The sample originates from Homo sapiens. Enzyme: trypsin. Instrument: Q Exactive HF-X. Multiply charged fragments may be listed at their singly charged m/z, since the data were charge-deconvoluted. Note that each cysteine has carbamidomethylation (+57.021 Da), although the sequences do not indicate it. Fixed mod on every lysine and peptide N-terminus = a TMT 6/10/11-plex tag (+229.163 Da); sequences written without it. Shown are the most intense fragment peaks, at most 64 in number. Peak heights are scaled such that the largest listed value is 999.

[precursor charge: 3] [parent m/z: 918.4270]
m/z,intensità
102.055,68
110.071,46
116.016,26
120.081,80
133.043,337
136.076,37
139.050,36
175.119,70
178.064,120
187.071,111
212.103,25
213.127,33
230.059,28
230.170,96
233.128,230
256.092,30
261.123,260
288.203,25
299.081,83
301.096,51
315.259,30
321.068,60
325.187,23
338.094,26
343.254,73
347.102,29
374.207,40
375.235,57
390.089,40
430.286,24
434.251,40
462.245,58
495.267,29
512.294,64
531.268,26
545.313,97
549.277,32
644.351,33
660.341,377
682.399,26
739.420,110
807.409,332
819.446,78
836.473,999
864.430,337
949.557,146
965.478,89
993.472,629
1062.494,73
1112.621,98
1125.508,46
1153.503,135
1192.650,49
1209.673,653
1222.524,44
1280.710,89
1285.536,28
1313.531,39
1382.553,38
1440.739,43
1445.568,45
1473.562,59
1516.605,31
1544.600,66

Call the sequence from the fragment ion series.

Precursor m/z 918.4270, charge 3+, neutral mass 2752.259 Da.

y series, reading in from the C-terminus, initial value water plus a proton (19.018):
y1 175.119: +156.101 = R
y2 288.203: +113.084 = L/I
y3 375.235: +87.032 = S
y4 512.294: +137.059 = H
y6 682.399: +170.105 = possibly A + V, or G + L/I (order not shown)
y7 739.420: +57.021 = G
y8 836.473: +97.053 = P
y9 949.557: +113.084 = L/I
y10 1112.621: +163.064 = Y
y11 1209.673: +97.052 = P
y12 1280.710: +71.037 = A
y13 1440.739: +160.029 = C(+57.02)
Spacing between the final y ion and MH+: 1312.53 = an open gap

b series, N-terminal residue first, counted from a proton (1.007):
b1 343.254: +342.247 = L/I with the terminal +229.16
b2 430.286: +87.032 = S
b3 545.313: +115.027 = D
b4 660.341: +115.028 = D
b5 807.409: +147.068 = F
b6 864.430: +57.021 = G
b7 993.472: +129.042 = E
b8 1153.503: +160.031 = C(+57.02)
b9 1313.531: +160.028 = C(+57.02)
b10 1473.562: +160.031 = C(+57.02)
b11 1544.600: +71.038 = A

These steps get as far as LSDDFGECCCAPYLPG{170.105}HSLR, leaving the gaps open. I and L are not distinguished.

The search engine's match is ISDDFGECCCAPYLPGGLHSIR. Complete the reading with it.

170.105 = GL (calculated 170.106)
The peptide's calculated mass is 2752.261 Da.

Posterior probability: 0.99
Peak assignments: y(1)+ = 175.119; y(2)+ = 288.203; y(3)+ = 375.235; y(4)+ = 512.294; y(6)+ = 682.399; y(7)+ = 739.420; y(8)+ = 836.473; y(9)+ = 949.557; y(10)+ = 1112.621; y(11)+ = 1209.673; y(12)+ = 1280.710; y(13)+ = 1440.739; b(1)+ = 343.254; b(2)+ = 430.286; b(3)+ = 545.313; b(4)+ = 660.341; b(5)+ = 807.409; b(6)+ = 864.430; b(7)+ = 993.472; b(8)+ = 1153.503; b(9)+ = 1313.531; b(10)+ = 1473.562; b(11)+ = 1544.600; y(4)-NH3+ = 495.267; y(8)-NH3+ = 819.446; y(11)-NH3+ = 1192.650; a(1)+ = 315.259; a(7)+ = 965.478; a(8)+ = 1125.508; a(9)+ = 1285.536; a(10)+ = 1445.568; a(11)+ = 1516.605; internal-GE = 187.071; internal-PGG = 212.103; internal-PY-CO = 233.128; internal-PY = 261.123; internal-CC = 321.068; internal-LPGG = 325.187; internal-GEC = 347.102; internal-PYL = 374.207; internal-PGGLH = 462.245; internal-PGGLHS = 549.277; E immonium = 102.055; H immonium = 110.071; F immonium = 120.081; C(cam) immonium = 133.043; Y immonium = 136.076; whole tag = 230.170